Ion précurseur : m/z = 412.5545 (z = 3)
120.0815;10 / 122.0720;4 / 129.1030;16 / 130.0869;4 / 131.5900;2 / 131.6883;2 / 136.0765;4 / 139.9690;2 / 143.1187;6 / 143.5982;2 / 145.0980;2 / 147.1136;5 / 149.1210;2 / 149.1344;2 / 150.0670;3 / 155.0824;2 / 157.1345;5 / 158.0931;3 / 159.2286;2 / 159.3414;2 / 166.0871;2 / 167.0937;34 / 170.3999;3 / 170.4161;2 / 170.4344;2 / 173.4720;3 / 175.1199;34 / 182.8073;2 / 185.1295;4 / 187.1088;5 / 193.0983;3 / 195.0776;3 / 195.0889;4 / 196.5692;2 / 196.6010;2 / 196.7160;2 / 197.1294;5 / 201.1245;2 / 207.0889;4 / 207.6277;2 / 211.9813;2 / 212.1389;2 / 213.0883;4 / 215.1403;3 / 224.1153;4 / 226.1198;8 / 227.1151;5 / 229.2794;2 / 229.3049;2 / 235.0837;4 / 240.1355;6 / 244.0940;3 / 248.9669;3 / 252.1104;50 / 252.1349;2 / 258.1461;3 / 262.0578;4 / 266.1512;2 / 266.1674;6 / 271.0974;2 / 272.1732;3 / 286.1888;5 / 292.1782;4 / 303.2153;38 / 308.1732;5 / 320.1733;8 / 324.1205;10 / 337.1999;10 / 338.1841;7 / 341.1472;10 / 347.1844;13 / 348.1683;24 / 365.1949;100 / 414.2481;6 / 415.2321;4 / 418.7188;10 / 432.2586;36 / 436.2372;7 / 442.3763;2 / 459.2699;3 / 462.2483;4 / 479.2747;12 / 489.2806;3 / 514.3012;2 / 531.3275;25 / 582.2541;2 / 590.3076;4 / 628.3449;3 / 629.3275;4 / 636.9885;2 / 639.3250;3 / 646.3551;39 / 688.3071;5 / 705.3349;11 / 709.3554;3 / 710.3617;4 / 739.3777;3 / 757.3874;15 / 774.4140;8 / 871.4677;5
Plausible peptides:
* (+57.02)-HGIPQDVEKR | possible
* H(+57.02)GIPQDVEKR | unlikely
Species: Kuenenia stuttgartiensis
Neutral mass: 1234.642 Da
Assignments (first sequence):
| m/z | ion |
|---|---|
| 143.60 | y2-NH3 2+ |
| 158.09 | y1-NH3 |
| 167.09 | a1 |
| 175.12 | y1 |
| 195.09 | b1 |
| 207.63 | y3-H2O 2+ |
| 224.12 | a2 |
| 226.12 | internal PQ |
| 240.14 | internal EK-H2O |
| 244.09 | internal QD |
| 252.11 | b2 |
| 258.15 | internal EK |
| 266.17 | y4 2+ |
| 286.19 | y2-NH3 |
| 303.22 | y2 |
| 337.20 | a3 |
| 341.15 | internal PQD |
| 347.18 | b3-H2O |
| 365.19 | b3 |
| 414.25 | y3-H2O |
| 415.23 | y3-NH3 |
| 432.26 | y3 |
| 436.24 | y7 2+ |
| 462.25 | b4 |
| 514.30 | y4-NH3 |
| 531.33 | y4 |
| 590.31 | b5 |
| 628.34 | y5-H2O |
| 629.33 | y5-NH3 |
| 646.36 | y5 |
| 688.31 | b6-NH3 |
| 705.33 | b6 |
| 757.39 | y6-NH3 |
| 774.41 | y6 |
| 871.47 | y7 |

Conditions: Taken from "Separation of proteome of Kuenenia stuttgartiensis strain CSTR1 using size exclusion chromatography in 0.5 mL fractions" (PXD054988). The specimen is from Candidatus Kuenenia stuttgartensis. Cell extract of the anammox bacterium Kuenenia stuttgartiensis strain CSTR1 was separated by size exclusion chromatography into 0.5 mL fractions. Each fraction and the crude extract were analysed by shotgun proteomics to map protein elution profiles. Experimental condition: run type: fraction series; strain: CSTR1; material: cell extract; extract: size exclusion fraction F17 (0.5 mL); fraction: F17. For digestion, trypsin was used. Mass spectrometer Orbitrap Fusion, fragmentation HCD.